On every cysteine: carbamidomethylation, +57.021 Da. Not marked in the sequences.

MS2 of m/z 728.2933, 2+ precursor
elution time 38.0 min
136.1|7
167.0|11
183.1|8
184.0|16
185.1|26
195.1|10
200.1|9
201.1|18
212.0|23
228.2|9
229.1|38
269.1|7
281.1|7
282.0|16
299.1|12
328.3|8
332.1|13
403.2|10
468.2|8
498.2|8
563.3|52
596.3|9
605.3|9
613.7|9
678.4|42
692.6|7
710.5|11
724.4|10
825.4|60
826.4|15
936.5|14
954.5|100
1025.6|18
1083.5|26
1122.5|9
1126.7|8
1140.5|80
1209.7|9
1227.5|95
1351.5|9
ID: NNSGEEFDCAFR[Label:13C(6)15N(4)] (99%)
Formula: C53[13C]6H84N14[15N]4O23S | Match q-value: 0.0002 | Protein: RNA cytosine C(5)-methyltransferase NSUN2 (NSUN2, Q08J23) | Position in protein: 591-602 | Species: Homo sapiens | Measured neutral mass: 1454.572 Da | Residues the ladder does not order: none
Assignments:
185.1,y1
332.1,y2
403.2,y3
563.3,y4
678.4,y5
825.4,y6
954.5,y7
1083.5,y8
1140.5,y9
1227.5,y10
229.1,b2
936.5,y7-H2O
1122.5,y9-H2O
605.3,y10-H2O 2+
212.0,b2-NH3
299.1,b3-NH3
201.1,a2
826.4,y6 13C

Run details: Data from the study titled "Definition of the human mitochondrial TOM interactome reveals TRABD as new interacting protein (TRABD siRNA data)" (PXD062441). Organism(s): Homo sapiens. Sample conditions: strain: HEK293 Flp-In T-REx; material: whole cell lysate; medium: SILAC DMEM high glucose with 10% dialyzed FBS; time: 72 h after siRNA transfection; silac mix: TRABD siRNA versus non-targeting siRNA. Protein cleavage by trypsin. Spectra from Orbitrap Ascend, fragmentation method HCD. Fragment tolerance: 0.5 m/z.